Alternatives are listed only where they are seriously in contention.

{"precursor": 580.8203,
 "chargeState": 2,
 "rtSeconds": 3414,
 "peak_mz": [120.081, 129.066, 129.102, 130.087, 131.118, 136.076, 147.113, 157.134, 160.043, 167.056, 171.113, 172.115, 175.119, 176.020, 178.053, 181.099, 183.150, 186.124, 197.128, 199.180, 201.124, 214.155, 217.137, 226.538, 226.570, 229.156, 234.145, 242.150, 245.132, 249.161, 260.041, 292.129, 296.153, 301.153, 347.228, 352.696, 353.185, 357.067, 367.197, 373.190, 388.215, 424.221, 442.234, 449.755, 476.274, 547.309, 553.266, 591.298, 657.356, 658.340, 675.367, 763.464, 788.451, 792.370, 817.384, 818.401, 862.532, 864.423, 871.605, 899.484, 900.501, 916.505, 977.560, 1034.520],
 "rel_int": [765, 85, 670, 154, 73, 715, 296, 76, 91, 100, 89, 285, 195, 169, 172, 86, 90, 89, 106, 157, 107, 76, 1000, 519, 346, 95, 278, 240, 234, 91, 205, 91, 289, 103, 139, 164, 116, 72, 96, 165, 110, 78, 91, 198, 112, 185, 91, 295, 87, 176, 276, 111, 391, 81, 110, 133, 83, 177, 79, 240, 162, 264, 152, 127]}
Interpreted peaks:
y1-H2O+	129.102
y1-NH3+	130.087
y1+	147.113
a2+	217.137
y2+	234.145
b2+	245.132
y3+	347.228
b3+	373.190
y8-H2O++	449.755
y4+	476.274
y5+	547.309
y6-H2O+	657.356
y6-NH3+	658.340
y6+	675.367
y7+	788.451
y8-NH3+	899.484
y8+	916.505
Shortlist:
- MLQLQAEISK	firm
Modifications: none
Elemental formula: C50H89N13O16S
Calculated monoisotopic mass: 1159.6271 Da
Precursor error: -0.9 ppm
Share of listed intensity explained: 38%
Backbone bonds with an ion: 8 of 9
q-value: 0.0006
Protein match: ABC transporter permease (CBS1_02375, A0ABX5QQS1)
Residues: 363-372
Taxon: Fervidobacterium changbaicum
Precursor neutral mass: 1159.626 Da
Order not fixed by the main ion series: M1-L2

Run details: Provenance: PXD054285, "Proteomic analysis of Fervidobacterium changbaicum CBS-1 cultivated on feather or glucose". Biological source: Fervidobacterium changbaicum. Recorded for this sample: strain: CBS-1; genome: CP026721. Digest: trypsin. MS instrument: Orbitrap Exploris 480.